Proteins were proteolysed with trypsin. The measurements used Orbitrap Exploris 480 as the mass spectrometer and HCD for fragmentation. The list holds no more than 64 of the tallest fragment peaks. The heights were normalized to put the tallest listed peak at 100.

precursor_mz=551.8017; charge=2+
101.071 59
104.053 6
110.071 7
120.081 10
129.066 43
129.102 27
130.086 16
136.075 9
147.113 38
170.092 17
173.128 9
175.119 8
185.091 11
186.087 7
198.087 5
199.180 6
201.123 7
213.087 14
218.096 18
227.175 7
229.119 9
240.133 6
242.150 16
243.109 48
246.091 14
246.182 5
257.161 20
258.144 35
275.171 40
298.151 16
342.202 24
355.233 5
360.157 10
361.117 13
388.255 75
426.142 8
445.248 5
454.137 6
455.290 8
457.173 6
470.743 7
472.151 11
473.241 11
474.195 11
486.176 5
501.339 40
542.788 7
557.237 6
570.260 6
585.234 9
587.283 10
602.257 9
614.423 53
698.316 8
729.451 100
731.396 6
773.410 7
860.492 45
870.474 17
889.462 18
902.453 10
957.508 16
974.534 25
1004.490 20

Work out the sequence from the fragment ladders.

Precursor m/z 551.8017, charge 2+, neutral mass 1101.589 Da.

Here is the y series, read from the C-terminus and starting from water plus a proton (19.018):
y1 147.113: +128.095 = K
y2 275.171: +128.058 = Q
y3 388.255: +113.084 = L/I
y4 501.339: +113.084 = L/I
y5 614.423: +113.084 = L/I
y6 729.451: +115.028 = D
y7 860.492: +131.041 = M
y8 974.534: +114.042 = N
Interval from the last y ion to the full peptide (MH+): 128.06 = maybe Q, or A + G; order not shown

b series read N-terminus first; origin at a proton (1.007):
b(n) 129.066: +128.059 = maybe Q, or A + G; order not shown
b(n) 243.109: +114.043 = N
b(n) 602.257: +359.148 = residues left unassigned

So far the sequence reads {128.059}NMDLLLQK, with masses in place of the unread parts. L = Leu or Ile.

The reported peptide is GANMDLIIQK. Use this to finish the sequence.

128.059 = GA (calculated 128.059)
Its calculated mass is 1101.585 Da, and the precursor gives 1101.589.

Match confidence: near certain
Interpreted peaks: 729.451 = y6, 388.255 = y3, 101.071 = a2, 614.423 = y5, 243.109 = b3, 860.492 = y7, 129.066 = b2, 275.171 = y2, 501.339 = y4, 147.113 = y1, 258.144 = y2-NH3, 129.102 = y1-H2O, 974.534 = y8, 342.202 = int DLI, 257.161 = y2-H2O, 218.096 = int NM-CO, 242.150 = int IQ, 130.086 = y1-NH3, 957.508 = y8-NH3, 246.091 = int NM, 361.117 = int NMD, 472.151 = b5-NH3, 473.241 = int MDLI, 360.157 = int MDL, 585.234 = b6-NH3, 602.257 = b6, 229.119 = int DL, 698.316 = b7-NH3, 186.087 = int AN, 201.123 = int DL-CO, 227.175 = int LI, 104.053 = M immonium, 199.180 = int LI-CO, 355.233 = int IIQ